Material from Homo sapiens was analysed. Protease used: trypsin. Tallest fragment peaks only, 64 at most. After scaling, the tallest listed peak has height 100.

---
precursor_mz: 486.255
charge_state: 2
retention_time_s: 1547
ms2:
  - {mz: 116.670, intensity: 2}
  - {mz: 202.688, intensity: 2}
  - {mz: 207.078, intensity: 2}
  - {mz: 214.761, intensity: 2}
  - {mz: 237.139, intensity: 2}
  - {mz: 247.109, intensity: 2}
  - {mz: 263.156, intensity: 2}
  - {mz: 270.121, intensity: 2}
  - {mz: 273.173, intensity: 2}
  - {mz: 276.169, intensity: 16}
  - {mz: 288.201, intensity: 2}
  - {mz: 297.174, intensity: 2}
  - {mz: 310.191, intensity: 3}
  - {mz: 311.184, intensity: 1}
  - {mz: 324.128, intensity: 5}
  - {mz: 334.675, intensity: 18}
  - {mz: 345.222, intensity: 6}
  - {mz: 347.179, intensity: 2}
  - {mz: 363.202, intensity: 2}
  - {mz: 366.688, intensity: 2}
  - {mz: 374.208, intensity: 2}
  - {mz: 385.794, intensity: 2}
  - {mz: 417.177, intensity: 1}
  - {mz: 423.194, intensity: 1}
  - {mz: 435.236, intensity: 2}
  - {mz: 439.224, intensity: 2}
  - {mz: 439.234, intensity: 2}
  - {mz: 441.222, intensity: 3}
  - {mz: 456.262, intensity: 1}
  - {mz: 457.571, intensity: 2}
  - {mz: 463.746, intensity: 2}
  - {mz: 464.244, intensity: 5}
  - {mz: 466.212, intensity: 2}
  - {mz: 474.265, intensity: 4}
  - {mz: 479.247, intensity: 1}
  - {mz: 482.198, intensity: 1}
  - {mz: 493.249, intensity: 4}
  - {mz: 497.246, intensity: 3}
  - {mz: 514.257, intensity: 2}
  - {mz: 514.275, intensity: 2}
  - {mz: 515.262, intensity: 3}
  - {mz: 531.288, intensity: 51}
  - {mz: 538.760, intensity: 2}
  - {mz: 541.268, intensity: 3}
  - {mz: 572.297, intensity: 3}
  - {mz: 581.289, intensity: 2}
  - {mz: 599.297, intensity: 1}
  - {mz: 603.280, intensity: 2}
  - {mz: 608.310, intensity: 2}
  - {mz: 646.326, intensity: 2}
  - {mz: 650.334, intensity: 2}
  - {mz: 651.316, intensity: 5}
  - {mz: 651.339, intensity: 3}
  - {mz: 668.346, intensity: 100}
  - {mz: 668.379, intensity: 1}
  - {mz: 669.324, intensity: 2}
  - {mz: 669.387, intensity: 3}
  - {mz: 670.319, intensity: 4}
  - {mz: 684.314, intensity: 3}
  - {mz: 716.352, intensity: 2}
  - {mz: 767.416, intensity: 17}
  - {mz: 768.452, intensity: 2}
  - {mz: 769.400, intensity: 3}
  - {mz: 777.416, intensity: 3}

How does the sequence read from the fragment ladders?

Converting the precursor at m/z 486.255 (2+) to neutral mass gives 970.495 Da.

y-ion series, C-terminus onward, starting at 19.018 (water plus a proton):
y2 288.201: +269.183 = a gap that could be L/I + R
y3 345.222: +57.021 = G
y4 474.265: +129.043 = E
y5 531.288: +57.023 = G
y6 668.346: +137.058 = H
y7 767.416: +99.070 = V
The last y ion falls 204.09 short of MH+, which corresponds to F with the terminal +57.02

Beginning at a proton (1.007), read the b ions from the N-terminus:
b(n) 441.222: +440.215 = an unread stretch
b(n) 684.314: +243.092 = a gap that could be D + Q, or E + N, or G + W
Delta mass, final b ion to full peptide (MH+ minus water): 269.18 = a gap that could be L/I + R

Reading, N- to C-terminus: [Carbamidomethyl]-FVHGEG[269.183] (unresolved stretches are given as masses).

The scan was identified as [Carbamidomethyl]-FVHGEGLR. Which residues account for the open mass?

269.183 Da is LR, whose residues add up to 269.185.
The whole peptide comes to 970.498 Da, against 970.495 measured.

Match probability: 0.90
What each peak is:
- 668.35: y6
- 531.29: y5
- 334.68: y6^2+
- 767.42: y7
- 276.17: a2
- 345.22: y3
- 651.32: y6-NH3
- 324.13: internal HGE
- 474.27: y4
- 684.31: b6
- 441.22: b3
- 514.26: y5-NH3
- 650.33: y6-H2O
- 288.20: y2
- 423.19: internal VHGE